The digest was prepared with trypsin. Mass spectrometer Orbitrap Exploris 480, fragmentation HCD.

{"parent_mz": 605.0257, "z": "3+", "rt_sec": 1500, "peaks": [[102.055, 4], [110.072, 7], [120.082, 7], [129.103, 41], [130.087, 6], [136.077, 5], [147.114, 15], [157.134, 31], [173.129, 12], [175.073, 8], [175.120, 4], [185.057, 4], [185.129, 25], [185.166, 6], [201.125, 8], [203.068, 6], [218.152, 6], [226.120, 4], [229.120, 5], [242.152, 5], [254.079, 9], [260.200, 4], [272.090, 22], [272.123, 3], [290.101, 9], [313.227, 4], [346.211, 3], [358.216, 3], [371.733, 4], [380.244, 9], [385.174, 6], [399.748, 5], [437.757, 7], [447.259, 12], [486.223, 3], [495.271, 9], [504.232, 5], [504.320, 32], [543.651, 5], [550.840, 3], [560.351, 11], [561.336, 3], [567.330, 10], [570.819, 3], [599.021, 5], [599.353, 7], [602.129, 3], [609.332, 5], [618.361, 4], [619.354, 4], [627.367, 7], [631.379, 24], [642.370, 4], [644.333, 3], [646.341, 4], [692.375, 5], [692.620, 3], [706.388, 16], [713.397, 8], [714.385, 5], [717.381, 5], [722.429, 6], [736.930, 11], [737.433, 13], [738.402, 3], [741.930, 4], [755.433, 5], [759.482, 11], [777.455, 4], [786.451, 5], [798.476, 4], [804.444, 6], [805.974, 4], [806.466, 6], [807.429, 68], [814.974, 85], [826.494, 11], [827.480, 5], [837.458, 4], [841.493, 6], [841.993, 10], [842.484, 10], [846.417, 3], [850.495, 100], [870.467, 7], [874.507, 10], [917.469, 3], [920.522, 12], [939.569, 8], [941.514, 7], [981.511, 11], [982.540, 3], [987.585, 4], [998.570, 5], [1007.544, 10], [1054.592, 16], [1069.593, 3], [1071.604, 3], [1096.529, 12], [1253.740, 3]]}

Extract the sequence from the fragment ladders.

Taking the precursor at m/z 605.0257 with its charge of 3+, we get a neutral mass of 1812.055 Da.

The y ladder begins at 19.018 (water plus a proton) and is read from the C-terminus:
y1 147.114: +128.096 = K
y2 218.152: +71.038 = A
y3 346.211: +128.059 = Q
y4 447.259: +101.048 = T
y5 560.351: +113.092 = L/I
y6 631.379: +71.028 = A
y7 759.482: +128.103 = K
y8 874.507: +115.025 = D
y9 987.585: +113.078 = L/I
Subtract the last y ion from the whole peptide (MH+): 825.48 = a stretch of undetermined residues

The b ladder begins at 1.007 (a proton) and is read from the N-terminus:
b2 185.129: +184.122 = a gap that could be A + L/I
b3 242.152: +57.023 = G
b ion 713.397: +471.245 = a stretch of undetermined residues
b ion 826.494: +113.097 = L/I
b ion 939.569: +113.075 = L/I
b ion 1054.592: +115.023 = D
b ion 1253.740: +199.148 = a gap that could be A + K

Partial sequence: [184.122]G[471.245]LLDKALTQAK. L stands for leucine or isoleucine, which have the same mass.

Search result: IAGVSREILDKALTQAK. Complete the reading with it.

- IA: calculated 184.121, observed 184.122
- VSRE: calculated 471.244, observed 471.245
The peptide's calculated mass is 1812.047 Da.

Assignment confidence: very strong, 99%
Marked peaks:
Imm-E 102.055
y1-H2O 129.103
y1-NH3 130.087
y1 147.114
a2 157.134
b2 185.129
y2-NH3 201.125
y2 218.152
int LD 229.120
b3 242.152
int KAL 313.227
y3 346.211
y7-NH3++ 371.733
y7++ 380.244
y8++ 437.757
y4 447.259
y15+++ 543.651
y10++ 550.840
y5 560.351
b6-NH3 567.330
precursor-H2O+++ 599.021
precursor-NH3+++ 599.353
b12-H2O++ 618.361
b12++ 627.367
y6 631.379
b7 713.397
y13++ 736.930
y13++ 13C 737.433
y7 759.482
y14-H2O++ 777.455
b15++ 798.476
y15-H2O++ 805.974
y15-NH3++ 806.466
y15++ 814.974
b8 826.494
y16-H2O++ 841.493
y16-NH3++ 841.993
y16++ 850.495
y8 874.507
b9 939.569
y9 987.585
b10 1054.592
b12 1253.740
Apparently also in the isolation window: DSSITSDPFIK [z=2] - b2 203.068, y2 260.200, b3 290.101, b5 504.232, y4 504.320, y5 619.354, y7 807.429, y9 1007.544